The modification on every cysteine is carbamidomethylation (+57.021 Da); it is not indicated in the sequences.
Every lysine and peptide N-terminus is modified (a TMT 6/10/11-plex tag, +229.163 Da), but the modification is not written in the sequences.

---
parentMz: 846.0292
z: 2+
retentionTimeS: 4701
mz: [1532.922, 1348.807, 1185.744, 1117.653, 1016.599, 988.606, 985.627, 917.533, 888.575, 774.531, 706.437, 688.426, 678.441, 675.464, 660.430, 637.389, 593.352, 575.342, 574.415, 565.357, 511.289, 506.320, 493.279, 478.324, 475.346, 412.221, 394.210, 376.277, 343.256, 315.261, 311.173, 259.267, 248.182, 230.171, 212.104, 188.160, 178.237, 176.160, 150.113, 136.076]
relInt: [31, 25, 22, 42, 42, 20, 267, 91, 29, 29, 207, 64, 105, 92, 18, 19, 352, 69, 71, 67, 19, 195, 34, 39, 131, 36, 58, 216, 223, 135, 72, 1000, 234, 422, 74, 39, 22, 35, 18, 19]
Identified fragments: Imm-Y = 136.076 | internal PN = 212.104 | tag ion = 230.171 | internal PNV = 311.173 | a1 = 315.261 | b1 = 343.256 | y1 = 376.277 | internal SLPN = 412.221 | y2 = 475.346 | a2 = 478.324 | b2 = 506.320 | internal PNVTV = 511.289 | a3 = 565.357 | y3 = 574.415 | b3-H2O = 575.342 | b3 = 593.352 | y4 = 675.464 | a4 = 678.441 | b4-H2O = 688.426 | b4 = 706.437 | y5 = 774.531 | y6 = 888.575 | b6 = 917.533 | y7 = 985.627 | a7 = 988.606 | b7 = 1016.599 | b8 = 1117.653 | y9 = 1185.744 | y10 = 1348.807
Ranking:
1. LYSLPNVTVVK - confident, 99%
Formula: C74[13C]8H137N15[15N]2O20
Calculated mass: 1690.0435 Da
Precursor mass error: +0.2 ppm
Bonds covered: 10 of 10
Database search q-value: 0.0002
Protein match: NADH dehydrogenase (ahpF, P42974)
Location: 392-402
Species: Bacillus subtilis
Observed mass: 1690.044 Da
Stretches of unproven order: none

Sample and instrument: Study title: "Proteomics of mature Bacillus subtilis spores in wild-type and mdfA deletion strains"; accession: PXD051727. Sample source (organism): Bacillus subtilis PY79. The sample: strain: PY79; material: mature spores; extract: high pH reversed-phase peptide fraction; fraction: 8. Peptides were generated by digestion with trypsin. Measured on Orbitrap Fusion.